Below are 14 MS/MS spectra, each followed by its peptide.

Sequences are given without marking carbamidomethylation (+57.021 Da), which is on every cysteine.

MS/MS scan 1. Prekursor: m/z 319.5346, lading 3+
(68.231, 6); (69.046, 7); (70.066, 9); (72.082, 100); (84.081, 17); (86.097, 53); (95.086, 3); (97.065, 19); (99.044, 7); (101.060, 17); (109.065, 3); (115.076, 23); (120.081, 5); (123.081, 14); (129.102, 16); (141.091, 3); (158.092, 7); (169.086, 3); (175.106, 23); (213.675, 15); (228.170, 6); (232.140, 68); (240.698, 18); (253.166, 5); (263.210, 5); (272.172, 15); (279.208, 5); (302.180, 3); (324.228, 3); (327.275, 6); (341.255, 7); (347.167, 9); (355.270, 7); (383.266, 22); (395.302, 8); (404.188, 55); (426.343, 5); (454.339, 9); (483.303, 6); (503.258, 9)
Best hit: VKLLVGDGR, 0.99
Modified residues: none
Peak annotations: V immonium 72.082 | y2 232.140 | y4 404.188 | L/I immonium 86.097 | internal LLVG 383.266 | K-NH3 immonium 84.081 | y5 503.258 | b4 454.339 | y3 347.167 | b3 341.255 | y1-NH3 158.092 | internal KLL 355.270 | b2 228.170 | a4 426.343 | b3-NH3 324.228

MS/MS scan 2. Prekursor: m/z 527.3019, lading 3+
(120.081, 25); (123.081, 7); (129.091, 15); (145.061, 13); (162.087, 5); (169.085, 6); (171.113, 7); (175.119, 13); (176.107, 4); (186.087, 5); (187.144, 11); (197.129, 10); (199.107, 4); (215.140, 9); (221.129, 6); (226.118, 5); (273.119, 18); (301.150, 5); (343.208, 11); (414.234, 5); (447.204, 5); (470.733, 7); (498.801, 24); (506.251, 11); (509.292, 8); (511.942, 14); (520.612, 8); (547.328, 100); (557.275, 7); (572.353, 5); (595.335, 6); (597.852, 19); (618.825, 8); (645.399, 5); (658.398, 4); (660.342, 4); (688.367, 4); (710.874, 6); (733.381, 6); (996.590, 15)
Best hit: SGQLTPPQIQLKNR, 0.99
Modified residues: none
Peak annotations: y9 2+ 547.328 | y8 2+ 498.801 | y10 2+ 597.852 | b3 273.119 | y8 996.590 | y1 175.119 | b2 145.061 | internal LT-CO 187.144 | internal LT-H2O 197.129 | internal LT 215.140 | internal TP-CO 171.113 | internal PQ 226.118 | internal GQ 186.087 | internal TP 199.107 | y5 658.398

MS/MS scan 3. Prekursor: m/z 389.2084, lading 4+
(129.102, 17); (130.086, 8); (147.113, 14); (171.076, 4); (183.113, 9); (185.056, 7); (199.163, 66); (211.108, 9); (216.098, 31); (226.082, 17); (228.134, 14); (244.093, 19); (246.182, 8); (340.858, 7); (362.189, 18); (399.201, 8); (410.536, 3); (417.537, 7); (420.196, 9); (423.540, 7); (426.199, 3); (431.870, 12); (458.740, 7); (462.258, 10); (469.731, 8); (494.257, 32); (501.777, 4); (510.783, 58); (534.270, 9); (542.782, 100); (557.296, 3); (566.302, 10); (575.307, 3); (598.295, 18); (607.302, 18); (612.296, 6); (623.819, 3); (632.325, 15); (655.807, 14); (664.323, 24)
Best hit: LLNEPAERHTM(ox)VK, 0.95; LLNEPAERH(ox)TMVK, 0.05
Modified residues: oxidation on M11
Peak annotations, assuming the first: y9 2+ 542.782 | y9-CH4SO 2+ 510.783 | y4 494.257 | internal NE-CO 216.098 | y11 2+ 664.323 | internal NE 244.093 | y9 3+ 362.189 | y10-H2O 2+ 598.295 | y10 2+ 607.302 | y1-H2O 129.102 | internal NE-H2O 226.082 | y11-CH4SO 2+ 632.325 | internal LN 228.134 | y1 147.113 | y11-NH3 2+ 655.807 | b8 2+ 462.258 | y9-NH3 2+ 534.270 | y2 246.182 | y1-NH3 130.086 | y7 2+ 458.740 | y10-CH4SO 2+ 575.307

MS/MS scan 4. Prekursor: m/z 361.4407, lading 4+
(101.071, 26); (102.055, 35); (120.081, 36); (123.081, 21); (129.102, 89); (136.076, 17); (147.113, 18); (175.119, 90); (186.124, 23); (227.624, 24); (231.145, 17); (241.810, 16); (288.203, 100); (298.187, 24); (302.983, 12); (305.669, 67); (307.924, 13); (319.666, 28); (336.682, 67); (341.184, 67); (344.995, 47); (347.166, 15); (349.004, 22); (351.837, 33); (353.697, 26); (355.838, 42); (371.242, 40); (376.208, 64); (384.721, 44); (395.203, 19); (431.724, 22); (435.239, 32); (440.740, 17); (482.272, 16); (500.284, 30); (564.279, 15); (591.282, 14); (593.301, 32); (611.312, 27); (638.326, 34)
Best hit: DKTHGVIQEM(ox)IR, 0.99
Modified residues: oxidation on M10
Protein: Serine protease inhibitor A6 (serpina6, Q00387)
Residues: 208-219
Peak annotations: y2 288.203 | y1 175.119 | b7 2+ 376.208 | y3-CH4SO 371.242 | E immonium 102.055 | b6 638.326 | y3 435.239 | y4-CH4SO 500.284 | b6 2+ 319.666 | Q immonium 101.071 | b8-NH3 2+ 431.724 | internal THGV 395.203 | y4 564.279

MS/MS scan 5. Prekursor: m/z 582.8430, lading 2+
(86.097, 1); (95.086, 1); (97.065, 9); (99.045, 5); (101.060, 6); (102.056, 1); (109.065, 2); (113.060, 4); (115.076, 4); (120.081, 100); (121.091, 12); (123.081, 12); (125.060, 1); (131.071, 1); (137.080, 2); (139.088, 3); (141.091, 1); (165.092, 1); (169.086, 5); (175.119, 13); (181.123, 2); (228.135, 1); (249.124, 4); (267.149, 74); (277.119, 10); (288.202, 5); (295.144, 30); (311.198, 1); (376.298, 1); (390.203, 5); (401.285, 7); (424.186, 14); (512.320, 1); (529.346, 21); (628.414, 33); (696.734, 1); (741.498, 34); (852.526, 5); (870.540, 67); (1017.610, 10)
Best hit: FFELVQLLR, 0.99
Modified residues: none
Peak annotations: F immonium 120.081 | a2 267.149 | y7 870.540 | y6 741.498 | y5 628.414 | b2 295.144 | y4 529.346 | b3 424.186 | y1 175.119 | internal FE 277.119 | y8 1017.610 | y3 401.285 | y2 288.202 | internal FEL 390.203 | y7-H2O 852.526 | internal FE-CO 249.124 | internal VQ 228.135 | y4-NH3 512.320 | L/I immonium 86.097 | E immonium 102.056

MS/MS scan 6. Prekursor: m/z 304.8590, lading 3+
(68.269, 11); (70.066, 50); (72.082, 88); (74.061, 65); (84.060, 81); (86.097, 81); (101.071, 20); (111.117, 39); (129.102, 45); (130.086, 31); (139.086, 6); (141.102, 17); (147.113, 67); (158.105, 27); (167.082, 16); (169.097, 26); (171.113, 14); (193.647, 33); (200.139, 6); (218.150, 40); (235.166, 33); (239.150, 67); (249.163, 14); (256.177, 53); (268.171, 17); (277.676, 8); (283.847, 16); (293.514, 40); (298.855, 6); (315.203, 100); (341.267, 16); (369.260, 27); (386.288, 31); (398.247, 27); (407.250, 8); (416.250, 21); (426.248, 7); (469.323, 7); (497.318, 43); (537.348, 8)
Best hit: VRIQTPAK, 0.99
Modified residues: none
Peak annotations: y3 315.203 | V immonium 72.082 | L/I immonium 86.097 | b2-NH3 239.150 | y1 147.113 | y1 2+ 74.061 | b2 256.177 | P immonium 70.066 | y1-H2O 129.102 | b4 497.318 | y2 218.150 | y1-NH3 130.086 | b3 369.260 | y3 2+ 158.105 | internal PA 169.097 | y4 416.250 | Q immonium 101.071 | internal PA-CO 141.102 | a3 341.267 | b4 2+ 249.163 | y7 2+ 407.250 | a4 469.323 | y2-H2O 200.139 | parent-H2O 3+ 298.855

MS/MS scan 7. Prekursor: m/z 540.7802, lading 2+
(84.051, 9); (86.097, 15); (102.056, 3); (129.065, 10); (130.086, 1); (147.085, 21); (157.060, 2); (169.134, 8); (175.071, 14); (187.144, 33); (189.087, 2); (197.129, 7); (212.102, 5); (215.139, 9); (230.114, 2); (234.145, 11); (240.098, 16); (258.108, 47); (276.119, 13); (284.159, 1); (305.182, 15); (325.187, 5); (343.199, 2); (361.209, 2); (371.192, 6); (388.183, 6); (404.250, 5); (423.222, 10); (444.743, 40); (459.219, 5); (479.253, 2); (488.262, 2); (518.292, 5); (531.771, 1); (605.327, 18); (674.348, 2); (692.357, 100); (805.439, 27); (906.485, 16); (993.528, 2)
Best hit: TSSLSTISER, 0.90
Modified residues: none
Protein: Synaptotagmin-1 (LOC108713892, A0A1L8GJL0)
Residues: 287-296
Peak annotations: y6 692.357 | b3-H2O 258.108 | internal TI-CO 187.144 | y7 805.439 | y5 605.327 | L/I immonium 86.097 | internal SS 175.071 | b3 276.119 | internal TI 215.139 | internal TI-H2O 197.129 | b4-H2O 371.192 | E immonium 102.056 | y6-H2O 674.348 | internal SS-H2O 157.060 | b2 189.087 | parent-H2O 2+ 531.771

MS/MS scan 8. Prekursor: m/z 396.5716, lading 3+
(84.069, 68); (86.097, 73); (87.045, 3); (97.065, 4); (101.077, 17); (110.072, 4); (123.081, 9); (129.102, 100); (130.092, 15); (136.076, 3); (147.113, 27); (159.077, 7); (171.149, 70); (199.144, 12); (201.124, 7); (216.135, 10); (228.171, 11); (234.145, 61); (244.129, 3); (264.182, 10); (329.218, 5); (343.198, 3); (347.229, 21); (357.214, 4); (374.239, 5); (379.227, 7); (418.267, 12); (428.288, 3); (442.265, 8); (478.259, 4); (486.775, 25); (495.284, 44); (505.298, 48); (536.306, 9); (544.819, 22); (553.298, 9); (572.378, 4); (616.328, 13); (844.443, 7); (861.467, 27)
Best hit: VVKDLQSAISK, 0.99
Modified residues: none
Peak annotations: y1-H2O 129.102 | L/I immonium 86.097 | a2 171.149 | y2 234.145 | y5 505.298 | y9 2+ 495.284 | y1 147.113 | y8 861.467 | y9-NH3 2+ 486.775 | y10 2+ 544.819 | y3 347.229 | y6-NH3 616.328 | y4 418.267 | b2 199.144 | internal VK 228.171 | y2-H2O 216.135 | y10-NH3 2+ 536.306 | b4 442.265 | y4-NH3 2+ 201.124 | internal SA 159.077 | y8-NH3 844.443 | y3-H2O 329.218 | internal KDL 357.214 | internal VKD 343.198 | internal KD 244.129

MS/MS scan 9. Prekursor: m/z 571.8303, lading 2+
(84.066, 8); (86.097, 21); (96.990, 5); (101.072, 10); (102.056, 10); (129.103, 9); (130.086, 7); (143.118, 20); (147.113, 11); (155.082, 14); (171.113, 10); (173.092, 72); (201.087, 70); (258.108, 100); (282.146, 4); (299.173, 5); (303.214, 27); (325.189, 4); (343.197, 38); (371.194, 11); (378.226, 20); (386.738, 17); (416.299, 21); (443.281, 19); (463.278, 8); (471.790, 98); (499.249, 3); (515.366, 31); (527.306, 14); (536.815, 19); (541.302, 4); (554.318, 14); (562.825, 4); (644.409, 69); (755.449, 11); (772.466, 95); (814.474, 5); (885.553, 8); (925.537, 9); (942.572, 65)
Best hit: AEGLQEVIRK, 0.99
Modified residues: none
Peak annotations: b3 258.108 | y8 2+ 471.790 | y6 772.466 | a2 173.092 | b2 201.087 | y5 644.409 | y8 942.572 | a4 343.197 | y4 515.366 | y2 303.214 | L/I immonium 86.097 | y3 416.299 | y6-NH3 2+ 378.226 | internal GL-CO 143.118 | y7 2+ 443.281 | y6 2+ 386.738 | y9-H2O 2+ 527.306 | y1 147.113 | b4 371.194 | internal GL 171.113 | Q immonium 101.072 | E immonium 102.056 | y1-H2O 129.103 | y7 885.553 | y8-NH3 2+ 463.278 | y1-NH3 130.086 | internal GLQ 299.173 | parent-H2O 2+ 562.825 | b5 499.249

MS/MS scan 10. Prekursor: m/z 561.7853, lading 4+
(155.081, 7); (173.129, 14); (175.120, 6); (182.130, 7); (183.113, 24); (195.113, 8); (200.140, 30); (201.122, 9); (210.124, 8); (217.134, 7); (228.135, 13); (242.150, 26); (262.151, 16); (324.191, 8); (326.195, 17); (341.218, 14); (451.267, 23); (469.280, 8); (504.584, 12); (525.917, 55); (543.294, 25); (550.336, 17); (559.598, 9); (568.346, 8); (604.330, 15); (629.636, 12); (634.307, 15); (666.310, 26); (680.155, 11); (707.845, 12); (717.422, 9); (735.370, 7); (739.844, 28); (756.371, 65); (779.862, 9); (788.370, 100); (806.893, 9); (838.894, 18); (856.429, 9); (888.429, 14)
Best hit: QVLQVTPFAERHGAATM(ox)ESR, 0.90
Modified residues: oxidation on M17
Peak annotations: y14 2+ 788.370 | y14-CH4SO 2+ 756.371 | y14 3+ 525.917 | a2 200.140 | y13 2+ 739.844 | y12 2+ 666.310 | internal LQ 242.150 | internal VT-H2O 183.113 | b4-H2O 451.267 | y15 2+ 838.894 | b5-H2O 550.336 | y2 262.151 | y12-CH4SO 2+ 634.307 | y16 2+ 888.429 | b3 341.218 | internal VT-CO 173.129 | b2 228.135 | y13-CH4SO 2+ 707.845 | y15-CH4SO 2+ 806.893 | internal VT 201.122 | y15 3+ 559.598 | y14-NH3 2+ 779.862 | y16-CH4SO 2+ 856.429 | b3-NH3 324.191 | b4 469.280 | b5 568.346 | b2-H2O 210.124 | y1 175.120

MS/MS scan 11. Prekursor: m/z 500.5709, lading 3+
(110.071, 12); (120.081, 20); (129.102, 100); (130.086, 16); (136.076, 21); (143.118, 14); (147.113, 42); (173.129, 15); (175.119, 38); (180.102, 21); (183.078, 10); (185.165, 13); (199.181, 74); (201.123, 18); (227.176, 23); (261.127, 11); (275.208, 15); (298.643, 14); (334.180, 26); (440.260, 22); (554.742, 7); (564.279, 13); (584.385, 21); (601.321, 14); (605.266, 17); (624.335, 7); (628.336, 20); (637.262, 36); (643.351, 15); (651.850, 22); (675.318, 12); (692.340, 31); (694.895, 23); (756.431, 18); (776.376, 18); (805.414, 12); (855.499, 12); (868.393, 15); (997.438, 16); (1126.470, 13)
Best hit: LLM(ox)EEDEDAYKK, 0.99
Modified residues: oxidation on M3
Peak annotations: y1-H2O 129.102 | a2 199.181 | y1 147.113 | y10 2+ 637.262 | b2 227.176 | Y immonium 136.076 | y10-CH4SO 2+ 605.266 | y1-NH3 130.086 | y8 997.438 | y2 275.208 | y7 868.393 | y9 1126.470 | y9-H2O 2+ 554.742 | y5 624.335

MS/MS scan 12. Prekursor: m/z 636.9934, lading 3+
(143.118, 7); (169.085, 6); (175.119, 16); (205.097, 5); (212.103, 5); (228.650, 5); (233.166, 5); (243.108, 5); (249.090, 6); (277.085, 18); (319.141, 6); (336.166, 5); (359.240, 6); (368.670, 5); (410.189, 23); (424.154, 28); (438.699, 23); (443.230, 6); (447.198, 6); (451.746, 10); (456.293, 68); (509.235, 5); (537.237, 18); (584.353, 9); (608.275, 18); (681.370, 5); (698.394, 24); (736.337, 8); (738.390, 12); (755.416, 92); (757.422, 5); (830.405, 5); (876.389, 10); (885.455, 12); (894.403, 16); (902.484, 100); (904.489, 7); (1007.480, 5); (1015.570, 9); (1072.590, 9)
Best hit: M(ox)EFIAQTGIFGNQPALR, 0.99
Modified residues: oxidation on M1
Peak annotations: y8 902.484 | y7 755.416 | y4 456.293 | b3 424.154 | y6 698.394 | b5 608.275 | b4 537.237 | b2 277.085 | y1 175.119 | b8 894.403 | y7-NH3 738.390 | y8-NH3 885.455 | b8-H2O 876.389 | y8 2+ 451.746 | y5 584.353 | y10 1072.590 | y9 1015.570 | b6 736.337 | internal FGNQ 447.198 | internal FGN 319.141 | a2 249.090 | y8-NH3 2+ 443.230 | y3 359.240 | internal FG 205.097 | internal NQ 243.108 | y4 2+ 228.650 | b9 1007.480 | y6-NH3 681.370 | b8-CH4SO 830.405

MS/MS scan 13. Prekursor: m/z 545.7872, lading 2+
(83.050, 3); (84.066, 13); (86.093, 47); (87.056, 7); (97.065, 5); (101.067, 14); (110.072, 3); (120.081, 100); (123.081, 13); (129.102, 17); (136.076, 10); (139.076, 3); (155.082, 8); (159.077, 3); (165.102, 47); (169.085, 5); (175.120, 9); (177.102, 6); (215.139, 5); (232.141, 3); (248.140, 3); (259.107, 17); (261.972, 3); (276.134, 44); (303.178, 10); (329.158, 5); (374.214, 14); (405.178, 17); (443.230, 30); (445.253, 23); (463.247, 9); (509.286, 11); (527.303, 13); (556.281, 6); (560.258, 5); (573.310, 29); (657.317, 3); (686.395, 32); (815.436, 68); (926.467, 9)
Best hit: FQELQAAAGR, 0.99
Modified residues: none
Peak annotations: F immonium 120.081 | y8 815.436 | b2 276.134 | y7 686.395 | y6 573.310 | y5 445.253 | b2-NH3 259.107 | b3 405.178 | y4 374.214 | y3 303.178 | y1 175.120 | y9-NH3 926.467 | y9-H2O 2+ 463.247 | y6-NH3 556.281 | y2 232.141 | a2 248.140

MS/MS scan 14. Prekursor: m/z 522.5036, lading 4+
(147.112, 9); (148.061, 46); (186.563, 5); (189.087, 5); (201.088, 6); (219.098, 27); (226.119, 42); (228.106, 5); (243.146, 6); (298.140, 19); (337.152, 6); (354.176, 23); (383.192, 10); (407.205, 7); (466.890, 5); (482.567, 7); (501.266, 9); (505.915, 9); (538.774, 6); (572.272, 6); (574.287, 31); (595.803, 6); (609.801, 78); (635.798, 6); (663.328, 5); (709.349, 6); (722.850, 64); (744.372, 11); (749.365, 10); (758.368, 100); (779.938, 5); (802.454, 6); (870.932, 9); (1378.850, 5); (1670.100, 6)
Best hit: KGEDHGRQPAAAPEAPQQAE, 0.90
Modified residues: none
Peak annotations: b15 2+ 758.368 | b12 2+ 609.801 | b14 2+ 722.850 | y1 148.061 | internal QP 226.119 | b11 2+ 574.287 | y2 219.098 | internal PQQ 354.176 | b3-NH3 298.140 | b11 3+ 383.192 | b15-H2O 2+ 749.365 | b15 3+ 505.915 | b17 2+ 870.932 | y5 572.272 | b10 2+ 538.774 | y2-H2O 201.088

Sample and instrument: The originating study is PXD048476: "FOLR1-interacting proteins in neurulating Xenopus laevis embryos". Species: Xenopus laevis. The study asks how folate receptor 1 (FOLR1) acts during neural tube formation beyond its role in folate transport. FOLR1 was immunoprecipitated from lysates of neurulating Xenopus laevis embryos, and the co-precipitated proteins were identified by LC-MS/MS. Control immunoprecipitations used anti-GFP antibody or normal rabbit IgG. The proteins were cleaved with trypsin. What were the spectra measured on? Q Exactive.